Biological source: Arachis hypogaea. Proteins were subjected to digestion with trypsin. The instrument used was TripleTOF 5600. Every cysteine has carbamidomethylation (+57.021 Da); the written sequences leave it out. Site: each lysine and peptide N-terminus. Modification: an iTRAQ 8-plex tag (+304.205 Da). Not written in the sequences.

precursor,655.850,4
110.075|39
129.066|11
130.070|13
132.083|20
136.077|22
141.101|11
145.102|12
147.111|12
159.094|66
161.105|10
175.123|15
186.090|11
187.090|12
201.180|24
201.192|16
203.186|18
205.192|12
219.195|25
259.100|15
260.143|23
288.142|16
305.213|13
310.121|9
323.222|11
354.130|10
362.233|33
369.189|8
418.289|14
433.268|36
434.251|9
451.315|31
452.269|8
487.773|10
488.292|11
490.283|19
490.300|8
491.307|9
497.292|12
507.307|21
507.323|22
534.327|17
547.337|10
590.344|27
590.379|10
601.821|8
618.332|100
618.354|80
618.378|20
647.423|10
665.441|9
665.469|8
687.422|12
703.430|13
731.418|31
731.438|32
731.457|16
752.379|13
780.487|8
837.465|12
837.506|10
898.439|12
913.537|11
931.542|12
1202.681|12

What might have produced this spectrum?
GAGQIVTWVSDPMHGN[+0.9840]TIK (95%)

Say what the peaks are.
159.094: imm. W, 362.233: b1, 433.268: b2, 451.315: y1, 487.773: y6++, 490.300: b3, 601.821: y8++, 618.354: b4, 647.423: y3-H2O, 665.441: y3, 703.430: a5, 731.438: b5, 752.379: y11++, 780.487: y4, 837.506: y5, 913.537: b7-H2O, 931.542: b7

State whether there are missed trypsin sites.
It has none.

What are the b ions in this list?
b1, b2, b3, b4, b5 and b7.

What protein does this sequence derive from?
Phospho-2-dehydro-3-deoxyheptonate aldolase (Ahy_A10g050833, A0A445BAL3), residues 408 to 426.

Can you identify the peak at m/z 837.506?
The signal at m/z 837.506 corresponds to y5, namely the last 5 residues (GNTIK), charge 1+.